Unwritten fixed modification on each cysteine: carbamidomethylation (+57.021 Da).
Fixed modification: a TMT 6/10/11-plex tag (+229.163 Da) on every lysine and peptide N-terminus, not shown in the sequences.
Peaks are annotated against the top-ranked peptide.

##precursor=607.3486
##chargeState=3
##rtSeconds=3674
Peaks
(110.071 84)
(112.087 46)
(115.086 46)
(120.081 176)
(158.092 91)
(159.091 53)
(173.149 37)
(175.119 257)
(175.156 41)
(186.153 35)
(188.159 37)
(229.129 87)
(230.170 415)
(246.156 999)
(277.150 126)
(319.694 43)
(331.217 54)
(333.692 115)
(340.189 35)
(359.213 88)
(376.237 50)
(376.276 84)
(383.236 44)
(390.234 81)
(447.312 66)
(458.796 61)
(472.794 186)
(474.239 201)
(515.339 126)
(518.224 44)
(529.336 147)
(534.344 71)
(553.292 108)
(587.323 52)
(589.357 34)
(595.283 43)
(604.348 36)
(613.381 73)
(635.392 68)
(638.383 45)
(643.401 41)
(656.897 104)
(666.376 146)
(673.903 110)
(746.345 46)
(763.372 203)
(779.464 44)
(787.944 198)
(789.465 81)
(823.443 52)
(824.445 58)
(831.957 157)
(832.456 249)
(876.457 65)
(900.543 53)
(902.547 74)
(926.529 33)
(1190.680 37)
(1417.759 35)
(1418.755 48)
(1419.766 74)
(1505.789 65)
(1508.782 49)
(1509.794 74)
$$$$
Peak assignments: y2 = 246.16; tag ion = 230.17; y1 = 175.12; y7 = 763.37; b2 = 474.24; b10++ = 787.94; b4++ = 472.79; F immonium = 120.08; b5++ = 529.34; y10++ = 673.90; b8++ = 656.90; y1-NH3 = 158.09; b1 = 359.21; y2-NH3 = 229.13; b7++ = 613.38; y8 = 876.46; a1 = 331.22; b3 = 587.32; R-NH3 immonium = 112.09; y7-NH3 = 746.35; PASFD internal = 518.22; y5 = 595.28
Leading candidate: EDLKLPASFDAR 0.99
Mods: only the fixed ones | Formula: C76[13C]8H136N18[15N]2O24 | Calculated monoisotopic mass: 1819.0245 Da | Precursor error: -0.3 ppm | Share of listed intensity explained: 56% | Bond coverage: 9 of 11 | Organism: Homo sapiens | Neutral mass: 1819.024 Da | Specificity: one end was not made by the enzyme

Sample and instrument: Organism(s): Homo sapiens. Peptides were generated by digestion with trypsin. The instrument was Orbitrap Fusion, and the fragmentation method was HCD.